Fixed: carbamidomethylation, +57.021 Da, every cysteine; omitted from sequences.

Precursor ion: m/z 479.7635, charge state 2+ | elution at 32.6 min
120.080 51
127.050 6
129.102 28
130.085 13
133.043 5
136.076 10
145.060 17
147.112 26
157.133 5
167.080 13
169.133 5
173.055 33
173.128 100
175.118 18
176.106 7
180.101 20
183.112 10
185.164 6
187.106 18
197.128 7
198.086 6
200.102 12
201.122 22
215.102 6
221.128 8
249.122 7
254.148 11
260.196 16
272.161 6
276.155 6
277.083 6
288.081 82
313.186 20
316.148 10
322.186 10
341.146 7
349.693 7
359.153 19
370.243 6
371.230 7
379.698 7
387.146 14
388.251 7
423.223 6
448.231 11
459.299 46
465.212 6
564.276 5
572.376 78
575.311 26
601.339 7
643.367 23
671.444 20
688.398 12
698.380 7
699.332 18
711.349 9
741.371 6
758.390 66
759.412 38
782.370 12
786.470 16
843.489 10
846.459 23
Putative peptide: N[Deamidated]GDVIAQIK - near certain
Formula: C41H71N11O15; Calculated mass: 957.5131 Da; Precursor mass error: -0.7 ppm; Cleavages seen: 7 of 8; Protein match: DUF1308 domain-containing protein (CELE_F33G12.3, Q19987); Position in protein: 132-140; Neutral mass: 957.512 Da; Order not fixed by the main ion series: I5-A6
Annotated peaks: y1 147.112 | y2 260.196 | y3 388.251 | y5 572.376 | y6 671.444 | y7 786.470 | y8 843.489 | b2 173.055 | b3 288.081 | b4 387.146 | b7 699.332 | y1-H2O 129.102 | y1-NH3 130.085 | y3-H2O 370.243 | y3-NH3 371.230 | a2 145.060 | a4 359.153 | int. IAQ 313.186

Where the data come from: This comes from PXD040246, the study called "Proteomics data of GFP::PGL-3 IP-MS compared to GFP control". Taxonomy: Caenorhabditis elegans. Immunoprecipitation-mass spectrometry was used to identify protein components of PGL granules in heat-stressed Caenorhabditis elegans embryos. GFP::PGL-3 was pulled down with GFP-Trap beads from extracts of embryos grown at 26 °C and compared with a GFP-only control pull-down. The sample: material: embryos; treatment: heat stress (26 °C); extract: GFP-Trap immunoprecipitation. Proteins were digested with trypsin. The spectra come from Orbitrap Exploris 480, and fragmentation was by HCD.